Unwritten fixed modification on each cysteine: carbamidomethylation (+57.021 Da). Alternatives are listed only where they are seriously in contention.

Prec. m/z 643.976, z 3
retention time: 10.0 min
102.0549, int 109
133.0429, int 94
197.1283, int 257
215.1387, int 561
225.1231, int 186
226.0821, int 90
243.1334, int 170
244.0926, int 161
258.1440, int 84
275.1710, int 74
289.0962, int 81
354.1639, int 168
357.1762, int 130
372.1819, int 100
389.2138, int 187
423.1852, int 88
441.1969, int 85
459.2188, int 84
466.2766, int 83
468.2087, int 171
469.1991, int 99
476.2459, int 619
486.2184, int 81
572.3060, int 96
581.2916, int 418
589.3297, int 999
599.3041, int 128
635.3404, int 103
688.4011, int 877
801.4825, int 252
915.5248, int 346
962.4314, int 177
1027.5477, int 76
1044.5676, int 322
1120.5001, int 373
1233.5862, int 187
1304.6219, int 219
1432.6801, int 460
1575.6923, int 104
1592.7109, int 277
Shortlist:
1. (-17.03)-QLLCGAAIGTHEDDKYR [99%]
Modified residues: cyclisation to pyroglutamate on the N-terminus
Neutral mass: 1928.906 Da
Stretches of unproven order: Q1-L2, L3-C4, G5-A6, G9-T10, H11-D14, K15-R17
Peak labels:
102.0549, int 109 [imm(E)]
133.0429, int 94 [imm(C(cam))]
197.1283, int 257 [a2]
215.1387, int 561 [unknown]
225.1231, int 186 [b2]
226.0821, int 90 [unknown]
243.1334, int 170 [unknown]
244.0926, int 161 [unknown]
258.1440, int 84 [unknown]
275.1710, int 74 [unknown]
289.0962, int 81 [int CGA]
354.1639, int 168 [unknown]
357.1762, int 130 [unknown]
372.1819, int 100 [unknown]
389.2138, int 187 [unknown]
423.1852, int 88 [unknown]
441.1969, int 85 [unknown]
459.2188, int 84 [unknown]
466.2766, int 83 [y3]
468.2087, int 171 [unknown]
469.1991, int 99 [unknown]
476.2459, int 619 [unknown]
486.2184, int 81 [unknown]
572.3060, int 96 [unknown]
581.2916, int 418 [unknown]
589.3297, int 999 [unknown]
599.3041, int 128 [unknown]
635.3404, int 103 [unknown]
688.4011, int 877 [unknown]
801.4825, int 252 [unknown]
915.5248, int 346 [unknown]
962.4314, int 177 [y7]
1027.5477, int 76 [unknown]
1044.5676, int 322 [unknown]
1120.5001, int 373 [y9]
1233.5862, int 187 [y10]
1304.6219, int 219 [y11]
1432.6801, int 460 [y13]
1575.6923, int 104 [unknown]
1592.7109, int 277 [unknown]

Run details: The peptides come from proteins digested with trypsin. MS used: Orbitrap Fusion Lumos.